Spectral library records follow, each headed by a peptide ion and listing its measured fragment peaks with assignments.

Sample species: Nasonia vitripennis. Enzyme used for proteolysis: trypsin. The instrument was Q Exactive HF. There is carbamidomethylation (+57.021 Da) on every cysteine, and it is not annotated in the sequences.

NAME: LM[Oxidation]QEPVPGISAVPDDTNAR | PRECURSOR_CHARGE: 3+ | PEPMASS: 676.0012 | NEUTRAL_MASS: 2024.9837
#m/z;intensité %;attribution
147.1122;13.18;
155.0811;7.34;internal PG
159.0762;3.48;internal SA
159.0904;4.76;
173.1276;9.02;internal IS-CO
175.1183;10.58;y1
180.1011;3.41;
185.1637;5.85;
201.1224;8.06;internal IS
207.0782;3.03;
214.8040;3.34;
218.1488;6.10;
219.1481;3.41;
235.0735;13.45;
240.1697;8.55;
242.1491;3.58;
244.0914;6.46;
244.1631;3.17;
257.1379;8.87;
261.1264;4.90;b2
268.1632;3.31;internal PGI
285.1326;13.34;
302.5017;4.32;
311.1364;7.21;
318.1444;3.37;
337.1850;22.97;
355.1960;6.12;internal PGIS
365.2172;5.82;
382.1364;11.40;
394.6788;15.14;y7^2
408.2213;6.52;
458.2035;3.12;
461.2466;9.89;y4
462.2411;2.96;
518.2303;13.29;b4
519.2509;8.80;
576.2699;11.55;y5
632.3469;3.48;
666.8269;3.35;
686.3472;6.65;
691.2975;6.30;y6
703.3765;8.73;
714.3478;41.16;b6
788.3513;100.00;y7
814.3792;8.12;
816.4610;5.92;
868.4238;13.56;b8
870.9288;8.14;
887.4151;10.44;y8
906.3974;11.03;
907.4119;3.46;
908.4056;6.16;
920.4409;2.81;
945.4951;6.12;
958.4693;2.93;y9
970.3878;16.56;
972.4196;11.02;
979.4733;3.04;
1045.4774;7.64;y10
1050.5117;3.27;
1064.5226;7.04;
1065.5364;20.29;
1139.5759;3.34;b11
1212.5924;8.70;
ID confidence: 99%

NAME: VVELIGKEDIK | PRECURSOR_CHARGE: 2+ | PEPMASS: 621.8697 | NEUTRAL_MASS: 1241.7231
#m/z;intensité %;attribution
86.0967;86.52;imm. L/I
101.0714;6.59;
102.0548;5.81;imm. E
110.0710;24.32;
120.0807;26.32;
129.1019;100.00;y1-H2O
129.1127;4.31;
130.0856;25.20;y1-NH3
136.0751;36.94;
141.1010;6.18;
147.1124;46.07;y1
171.1487;42.77;a2
175.1185;19.68;
183.1483;7.72;
185.1630;5.18;
186.1228;5.97;internal GK
197.1281;4.37;
199.1440;35.47;b2
199.1794;24.62;
201.1223;14.54;
215.1384;5.72;
226.1537;4.49;
227.1741;18.03;
228.1327;8.80;
233.1297;5.21;
235.1438;6.80;
240.1326;5.36;
260.1964;32.86;y2
272.1694;6.87;
298.2094;5.41;
302.4580;13.21;
304.1599;4.68;
328.1849;25.15;b3
342.1964;4.80;
441.2681;4.94;b4
527.7486;4.90;
528.2522;7.65;
543.2690;6.52;
595.3173;9.12;
689.3741;22.94;y6
715.3564;15.28;
763.4055;6.20;
764.3869;5.17;
778.3926;5.47;
787.3842;6.49;
797.4066;5.70;
802.4594;25.05;y7
834.9314;6.51;
873.4235;5.94;
915.5416;8.34;y8
944.4722;8.04;
983.5419;13.17;b9
1015.5027;21.89;
1016.4843;11.77;
1034.4152;5.10;
1044.5946;34.23;y9
ID confidence: 99%

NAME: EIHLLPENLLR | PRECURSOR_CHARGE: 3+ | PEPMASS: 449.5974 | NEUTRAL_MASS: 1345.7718
#m/z;intensité %;attribution
102.0553;17.81;a1
104.0529;18.38;
110.0714;26.64;imm. H
120.0807;55.18;
129.1020;33.72;
130.0856;10.13;
136.0753;30.27;
143.1174;8.98;
147.1120;15.80;
157.1329;10.32;
158.0917;8.12;y1-NH3
175.1185;69.63;y1
183.1121;7.75;
185.1273;8.95;
187.1438;13.26;
199.1071;14.23;internal PE-CO
199.1798;42.80;internal LL-CO
200.1383;7.94;
201.1232;14.95;
203.1204;4.17;
215.1383;14.88;a2
227.1024;26.27;internal PE
227.1749;16.36;internal LL
233.1637;8.17;
241.1406;9.34;
251.1498;13.92;internal IH
271.1751;10.89;y2-NH3
280.6794;16.74;
288.2018;57.57;y2
289.6858;8.43;
322.1844;7.97;
341.1446;10.60;internal PEN
353.6970;8.20;
362.1769;40.89;b3-H2O
362.7033;13.78;y6-NH3^2
363.0210;8.46;
364.2327;8.68;internal IHL
371.2165;26.34;y6^2
380.1912;52.25;b3
401.2855;39.97;y3
447.2676;9.34;
447.6537;4.20;
465.2798;9.33;a4
475.2645;55.66;b4-H2O
493.2754;65.33;b4
498.3015;15.19;y4-NH3
515.3281;100.00;y4
526.2932;9.36;
564.3112;10.60;
578.3638;7.62;a5
588.3491;33.40;b5-H2O
590.3295;8.41;
599.3716;10.75;
606.3594;57.52;b5
626.3629;24.51;y5-H2O
627.3472;24.55;y5-NH3
644.3688;28.98;y5
655.3377;11.08;
670.4120;24.24;
671.4064;11.73;
672.4210;4.49;
705.4039;6.71;
724.3959;17.36;y6-NH3
741.4210;24.24;y6
ID confidence: 99%

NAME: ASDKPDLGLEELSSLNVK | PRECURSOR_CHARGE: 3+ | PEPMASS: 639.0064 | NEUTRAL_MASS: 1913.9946
#m/z;intensité %;attribution
136.0758;14.40;
143.1181;20.50;
147.1128;12.49;y1
155.0812;7.91;
170.0926;5.85;
171.1131;9.60;
173.1284;6.30;
175.1191;16.36;
183.1125;7.56;
186.1237;8.90;
197.1281;7.76;
200.1389;8.47;
201.1237;14.88;
213.0873;6.35;
214.1188;11.37;
215.1403;8.94;
218.0963;11.07;
226.0820;7.12;
235.1160;7.92;
241.0813;6.41;
243.1325;9.56;
244.0930;10.45;
246.0905;12.15;
246.1811;6.75;y2
259.0917;8.07;
263.1014;6.83;
268.1648;5.89;
272.1717;18.18;
343.1598;6.36;
345.1601;10.25;
360.2232;10.91;y3
379.2231;19.56;
402.1968;8.47;b4
466.2677;5.94;
473.3045;7.74;y4
490.2808;6.02;
560.3419;20.91;y5
561.3352;6.26;
603.3688;6.32;
647.3720;60.45;y6
656.3978;6.16;
660.3912;22.60;
727.3646;7.36;b7
757.4393;100.00;
760.4586;28.78;y7
784.3823;37.48;b8
804.3800;15.09;
805.3839;15.53;
889.5031;22.45;y8
897.4682;22.95;b9
915.4833;8.43;
931.5354;41.92;
937.4722;7.86;
1000.5189;6.49;y9-H2O
1002.5300;8.21;
1018.5526;14.40;y9
1019.5313;6.09;
1026.5095;12.74;b10
1028.5282;26.83;
1031.5891;5.90;
1039.4877;8.62;
1155.5532;16.89;b11
1158.6044;6.40;
1159.5975;10.49;
ID confidence: 99%